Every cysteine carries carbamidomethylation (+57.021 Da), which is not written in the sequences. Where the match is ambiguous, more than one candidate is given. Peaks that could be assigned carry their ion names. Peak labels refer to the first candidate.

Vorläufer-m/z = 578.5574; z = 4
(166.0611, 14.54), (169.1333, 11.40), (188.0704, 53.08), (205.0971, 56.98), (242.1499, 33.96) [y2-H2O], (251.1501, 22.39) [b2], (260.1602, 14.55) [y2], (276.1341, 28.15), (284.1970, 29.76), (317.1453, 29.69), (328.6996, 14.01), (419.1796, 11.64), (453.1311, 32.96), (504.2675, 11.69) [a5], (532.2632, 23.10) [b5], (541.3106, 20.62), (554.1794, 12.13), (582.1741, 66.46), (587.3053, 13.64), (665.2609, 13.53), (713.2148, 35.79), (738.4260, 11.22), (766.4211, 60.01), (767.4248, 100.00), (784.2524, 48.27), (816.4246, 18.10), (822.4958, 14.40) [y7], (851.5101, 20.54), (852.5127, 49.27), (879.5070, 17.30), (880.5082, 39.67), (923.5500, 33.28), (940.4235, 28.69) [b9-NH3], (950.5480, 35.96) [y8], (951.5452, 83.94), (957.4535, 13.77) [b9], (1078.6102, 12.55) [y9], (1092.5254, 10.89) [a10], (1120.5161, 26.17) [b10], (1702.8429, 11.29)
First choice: IHSGHPVNDYIQQAVRHVQL
Confidence in the match: fairly high
Formula: C102H159N33O29; Calculated monoisotopic mass: 2310.1981 Da; Explained intensity: 21%; Bond coverage: 8 of 19; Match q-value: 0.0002; Species: Caenorhabditis elegans; Neutral mass: 2310.200 Da; Termini: one end was not made by the enzyme

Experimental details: The sample material stems from Caenorhabditis elegans. Conditions of this sample: strain: syp-4::ha(ie29); gfp::cosa-1(meIs8); genotype: HA-tagged SYP-4, GFP-tagged COSA-1; material: meiotic nuclei from germline; time: young adult (48 hours after L1); medium: peptone-enriched nematode growth medium with E. coli OP50; treatment: bait: anti-HA antibody (SYP-4::HA); extract: anti-HA immunoprecipitation, in-gel digestion. Protease used: chymotrypsin.